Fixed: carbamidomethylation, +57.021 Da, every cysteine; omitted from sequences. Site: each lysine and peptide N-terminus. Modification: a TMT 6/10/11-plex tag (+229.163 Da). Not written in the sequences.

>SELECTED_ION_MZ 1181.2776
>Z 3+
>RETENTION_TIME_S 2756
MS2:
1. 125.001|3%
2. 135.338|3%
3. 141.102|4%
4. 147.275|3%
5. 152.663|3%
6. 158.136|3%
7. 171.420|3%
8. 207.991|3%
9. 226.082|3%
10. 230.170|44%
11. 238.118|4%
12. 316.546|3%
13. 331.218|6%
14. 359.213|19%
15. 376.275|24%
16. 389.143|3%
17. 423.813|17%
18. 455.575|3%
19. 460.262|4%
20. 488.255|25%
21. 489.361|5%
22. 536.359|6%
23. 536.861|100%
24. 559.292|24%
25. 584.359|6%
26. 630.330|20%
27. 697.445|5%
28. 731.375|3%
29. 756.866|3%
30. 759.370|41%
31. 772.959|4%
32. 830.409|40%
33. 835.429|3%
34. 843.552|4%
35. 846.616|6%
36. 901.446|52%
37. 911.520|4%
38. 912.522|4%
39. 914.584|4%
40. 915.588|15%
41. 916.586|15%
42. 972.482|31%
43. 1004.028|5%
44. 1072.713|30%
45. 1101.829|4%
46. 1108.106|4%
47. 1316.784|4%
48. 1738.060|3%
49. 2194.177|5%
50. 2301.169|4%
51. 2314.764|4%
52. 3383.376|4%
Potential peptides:
1. EEAAEAAAPASQNGDDLENLEDPEKLK: very strong
Modifications: only the fixed ones | Formula: C142[13C]12H248N35[15N]3O56 | Monoisotopic mass: 3540.8040 Da | Error: +2.0 ppm | Protein: C->U-editing enzyme APOBEC-2 (Apobec2, Q9WV35) | Taxon: Mus musculus | Measured neutral mass: 3540.811 Da | Order not shown by the fragments: P9-L20, E21-D22, P23-E24
Fragment ions: whole tag (230.170), a1 (331.218), b1 (359.213), y1 (376.275), y3++ (423.813), a2 (460.262), b2 (488.255), y2 (489.361), y5++ (536.861), b3 (559.292), int PEK (584.359), b4 (630.330), int PEKL (697.445), a5 (731.375), b5 (759.370), b6 (830.409), y3 (846.616), b7 (901.446), b8 (972.482), y5 (1072.713), y7 (1316.784)

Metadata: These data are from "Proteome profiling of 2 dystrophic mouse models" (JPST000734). The sample originates from Mus musculus. Conditions of this sample: strain: C57BL/6 background; material: tibialis anterior muscle; health: mixed: healthy and Duchenne muscular dystrophy models; time: 80 weeks of age; multiplexed genotypes: wild type, mdx, mdx52 (3 mice each); fraction: IEF fraction 08. Peptides were produced with trypsin as the protease. Peptides were fragmented with HCD and the spectra were recorded on Q Exactive.